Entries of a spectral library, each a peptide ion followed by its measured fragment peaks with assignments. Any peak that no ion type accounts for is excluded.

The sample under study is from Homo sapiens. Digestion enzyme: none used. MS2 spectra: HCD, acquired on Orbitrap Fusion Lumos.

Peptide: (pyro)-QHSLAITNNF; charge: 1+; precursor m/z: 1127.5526
[249.098, 11] [b2]
[336.130, 26] [b3]
[421.218, 19] [a4]
[449.214, 69] [b4]
[502.242, 8] [b5-H2O]
[520.251, 100] [b5]
[605.339, 7] [a6]
[633.337, 14] [b6]
[716.374, 7] [b7-H2O]
Confidence: 99%

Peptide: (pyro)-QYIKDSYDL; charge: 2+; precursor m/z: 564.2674
[132.102, 100] [y1]
[136.076, 60] [immonium Y]
[229.119, 16] [y2-H2O]
[242.186, 7] [internal IK]
[244.128, 10] [internal KD]
[247.108, 25] [a2]
[247.129, 63] [y2]
[279.098, 14] [internal YD]
[331.161, 8] [internal KDS]
[348.119, 10] [internal DSY-H2O]
[366.132, 8] [internal DSY]
[481.157, 14] [internal DSYD]
[494.226, 17] [internal KDSY]
[613.298, 11] [b5-H2O]
[631.309, 42] [b5]
[700.332, 10] [b6-H2O]
[718.343, 48] [b6]
[722.339, 25] [y6-H2O]
[740.346, 35] [y6]
[863.393, 11] [b7-H2O]
[881.403, 9] [b7]
[978.419, 13] [b8-H2O]
[996.430, 94] [b8]
Confidence: 99%

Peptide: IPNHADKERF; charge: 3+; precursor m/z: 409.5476
[110.072, 79] [immonium H]
[120.081, 24] [immonium F]
[183.149, 25] [a2]
[226.120, 23] [y3 2+]
[322.188, 23] [y2]
[349.163, 14] [internal PNH]
[371.853, 21] [y9 3+]
[451.730, 42] [y7 2+]
[508.749, 44] [y8 2+]
[548.765, 38] [y9-NH3 2+]
[549.265, 40] [y9-NH3 2+ isotope]
[557.276, 100] [y9 2+]
[579.328, 23] [y4]
[694.353, 35] [y5]
[765.391, 72] [y6]
[902.449, 38] [y7]
Confidence: 99%